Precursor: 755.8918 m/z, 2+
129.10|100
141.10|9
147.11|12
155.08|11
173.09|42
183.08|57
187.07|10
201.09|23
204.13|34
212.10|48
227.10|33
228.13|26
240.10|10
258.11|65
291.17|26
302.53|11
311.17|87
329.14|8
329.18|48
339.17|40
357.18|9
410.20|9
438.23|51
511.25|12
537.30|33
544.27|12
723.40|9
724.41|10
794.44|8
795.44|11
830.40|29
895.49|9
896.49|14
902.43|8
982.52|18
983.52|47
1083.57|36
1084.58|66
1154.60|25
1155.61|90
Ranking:
1. EAGVATSTASVVFSGK (0.99)
Calculated monoisotopic mass: 1509.7675 Da | Precursor mass error: +1.0 ppm | Explained intensity: 58% | Cleavages seen: 13 of 15 | Observed mass: 1509.769 Da
Assigned peaks:
* 129.10 = y1-H2O
* 258.11 = b3
* 183.08 = b2-H2O
* 438.23 = y4
* 329.18 = a4
* 173.09 = a2
* 339.17 = b4-H2O
* 1083.57 = y11
* 204.13 = y2
* 537.30 = y5
* 228.13 = internal-AGV
* 291.17 = y3
* 1154.60 = y12
* 201.09 = b2
* 982.52 = y10
* 147.11 = y1
* 511.25 = b6-H2O
* 240.10 = b3-H2O
* 410.20 = b5-H2O
* 895.49 = y9
* 723.40 = y7
* 357.18 = b4
* 794.44 = y8

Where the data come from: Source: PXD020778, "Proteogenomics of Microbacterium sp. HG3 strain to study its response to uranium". Organism(s): Microbacterium sp. Sample details: strain: HG3. Protease: trypsin. What were the spectra measured on? Q Exactive HF.